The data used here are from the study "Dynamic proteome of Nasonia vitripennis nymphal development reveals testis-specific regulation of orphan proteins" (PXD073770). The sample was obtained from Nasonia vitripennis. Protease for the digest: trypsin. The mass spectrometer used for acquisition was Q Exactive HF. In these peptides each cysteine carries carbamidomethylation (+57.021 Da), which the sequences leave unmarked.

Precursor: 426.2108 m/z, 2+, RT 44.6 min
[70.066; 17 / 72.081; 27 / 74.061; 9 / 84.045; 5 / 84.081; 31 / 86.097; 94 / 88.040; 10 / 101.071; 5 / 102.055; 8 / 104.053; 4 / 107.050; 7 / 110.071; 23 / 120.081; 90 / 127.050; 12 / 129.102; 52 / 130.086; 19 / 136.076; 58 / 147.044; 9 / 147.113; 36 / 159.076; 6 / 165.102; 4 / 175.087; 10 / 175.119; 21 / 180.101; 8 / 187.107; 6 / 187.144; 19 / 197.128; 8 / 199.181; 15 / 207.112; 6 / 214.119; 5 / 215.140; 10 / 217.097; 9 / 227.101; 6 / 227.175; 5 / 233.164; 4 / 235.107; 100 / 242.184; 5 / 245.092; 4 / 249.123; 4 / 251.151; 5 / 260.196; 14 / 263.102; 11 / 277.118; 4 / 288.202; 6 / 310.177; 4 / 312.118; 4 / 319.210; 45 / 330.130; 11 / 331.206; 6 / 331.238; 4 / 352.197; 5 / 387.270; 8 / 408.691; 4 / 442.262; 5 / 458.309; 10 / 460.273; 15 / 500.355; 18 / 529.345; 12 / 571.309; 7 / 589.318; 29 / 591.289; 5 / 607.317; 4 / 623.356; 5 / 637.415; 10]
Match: DFEEALK, 99%
Modifications: none
Monoisotopic mass: 850.4072 Da
Precursor error: -0.2 ppm
Cleavages seen: 4 of 6
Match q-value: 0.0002
Source protein: Stress-induced-phosphoprotein 1 (100119701, A0A7M7G5E0)
Protein positions: 249-255
Species: Nasonia vitripennis
Order not shown by the fragments: D1-F2, E4-A5
Peak labels:
[70.066; 17 n/a / 72.081; 27 n/a / 74.061; 9 n/a / 84.045; 5 immonium E-H2O / 84.081; 31 immonium K-NH3 / 86.097; 94 immonium L/I / 88.040; 10 a1+ / 101.071; 5 n/a / 102.055; 8 immonium E / 104.053; 4 n/a / 107.050; 7 n/a / 110.071; 23 n/a / 120.081; 90 immonium F / 127.050; 12 n/a / 129.102; 52 y1-H2O+ / 130.086; 19 y1-NH3+ / 136.076; 58 n/a / 147.044; 9 n/a / 147.113; 36 y1+ / 159.076; 6 n/a / 165.102; 4 n/a / 175.087; 10 n/a / 175.119; 21 n/a / 180.101; 8 n/a / 187.107; 6 n/a / 187.144; 19 n/a / 197.128; 8 n/a / 199.181; 15 n/a / 207.112; 6 n/a / 214.119; 5 n/a / 215.140; 10 n/a / 217.097; 9 n/a / 227.101; 6 n/a / 227.175; 5 n/a / 233.164; 4 n/a / 235.107; 100 a2+ / 242.184; 5 y2-H2O+ / 245.092; 4 b2-H2O+ / 249.123; 4 internal FE-CO / 251.151; 5 n/a / 260.196; 14 y2+ / 263.102; 11 b2+ / 277.118; 4 internal FE / 288.202; 6 n/a / 310.177; 4 n/a / 312.118; 4 internal EEA-H2O / 319.210; 45 n/a / 330.130; 11 internal EEA / 331.206; 6 n/a / 331.238; 4 n/a / 352.197; 5 n/a / 387.270; 8 n/a / 408.691; 4 n/a / 442.262; 5 y4-H2O+ / 458.309; 10 n/a / 460.273; 15 y4+ / 500.355; 18 n/a / 529.345; 12 n/a / 571.309; 7 y5-H2O+ / 589.318; 29 y5+ / 591.289; 5 n/a / 607.317; 4 n/a / 623.356; 5 n/a / 637.415; 10 n/a]